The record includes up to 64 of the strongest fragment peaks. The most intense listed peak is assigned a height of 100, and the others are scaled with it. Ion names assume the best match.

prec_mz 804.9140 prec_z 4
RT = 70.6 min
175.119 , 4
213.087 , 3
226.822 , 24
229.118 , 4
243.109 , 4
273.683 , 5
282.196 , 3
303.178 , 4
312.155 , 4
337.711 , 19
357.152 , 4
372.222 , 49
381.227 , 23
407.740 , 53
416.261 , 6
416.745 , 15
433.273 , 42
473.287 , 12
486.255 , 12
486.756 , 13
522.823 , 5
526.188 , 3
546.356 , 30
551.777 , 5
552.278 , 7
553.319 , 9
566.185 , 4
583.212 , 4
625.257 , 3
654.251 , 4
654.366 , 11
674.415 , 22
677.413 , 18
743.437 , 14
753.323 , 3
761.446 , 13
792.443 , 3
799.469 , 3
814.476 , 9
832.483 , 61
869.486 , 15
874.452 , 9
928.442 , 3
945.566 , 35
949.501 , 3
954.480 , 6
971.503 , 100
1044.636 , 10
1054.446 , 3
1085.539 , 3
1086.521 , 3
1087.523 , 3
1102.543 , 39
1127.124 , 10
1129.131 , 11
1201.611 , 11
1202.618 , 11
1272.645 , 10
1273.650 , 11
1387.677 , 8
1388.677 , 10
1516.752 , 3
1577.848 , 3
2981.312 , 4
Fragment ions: 175.119 y(1) +R; 303.178 y(2) +Q; 416.261 y(3) +L; 553.319 y(4) +H; 654.366 y(5) +T; 874.452 y(7) +GY; 971.503 y(8) +P; 486.255 y(8)++; 1102.543 y(9) +M; 551.777 y(9)++; 1201.611 y(10) +V; 1272.645 y(11) +A; 1387.677 y(12) +D; 433.273 b(1) +[TMTpro]-Q; 546.356 b(2) +L; 674.415 b(3) +Q; 761.446 b(4) +S; 832.483 b(5) +A; 945.566 b(6) +L; 1044.636 b(7) +V; 954.480 y(8)-NH3; 743.437 b(4)-H2O; 814.476 b(5)-H2O; 229.118 internal VE; 243.109 internal QN; 357.152 internal QNN; 486.756 y(8)++ isotope; 1202.618 y(10) isotope; 1273.650 y(11) isotope; 1388.677 y(12) isotope
Peptide: [TMTpro]-QLQSALVETAQNNQDAVMPGYTHLQR, probability 99%
Cleavages seen: 18 of 25
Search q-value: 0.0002
Stretches of unproven order: E8-Q14, G20-Y21

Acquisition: Proteolytic enzyme: trypsin. Note that the instrument was Orbitrap Fusion Lumos.